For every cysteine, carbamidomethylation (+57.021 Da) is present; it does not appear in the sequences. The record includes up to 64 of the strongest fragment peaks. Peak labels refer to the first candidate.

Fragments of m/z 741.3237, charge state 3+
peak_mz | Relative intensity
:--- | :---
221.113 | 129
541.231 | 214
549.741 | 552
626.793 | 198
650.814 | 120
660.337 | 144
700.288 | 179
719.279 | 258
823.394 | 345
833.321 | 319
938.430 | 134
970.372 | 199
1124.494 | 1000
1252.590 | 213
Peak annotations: {"y10": 1124.494, "b9^2+": 549.741, "y7": 823.394, "b7": 833.321, "b6": 719.279, "b9-17^2+": 541.231, "y11": 1252.590, "b8": 970.372, "y11^2+": 626.793, "b12^2+": 700.288, "y6": 660.337, "y8": 938.430}
Proposed sequence: NRDMSDNHKGEDYTTGPER (fairly confident)
Modified residues: none; Formula: C88H136N30O36S; Mass error: +1.7 ppm; Backbone bonds with an ion: 7 of 18; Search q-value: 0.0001; Measured neutral mass: 2220.949 Da; Stretches of unproven order: N1-D6, G10-E11, T14-R19

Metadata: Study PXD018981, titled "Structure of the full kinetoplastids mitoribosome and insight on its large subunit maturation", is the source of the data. The study covers Leishmania tarentolae and Trypanosoma cruzi cruzi. Protein digestion was performed with trypsin. The experiment used Q Exactive as its mass spectrometer.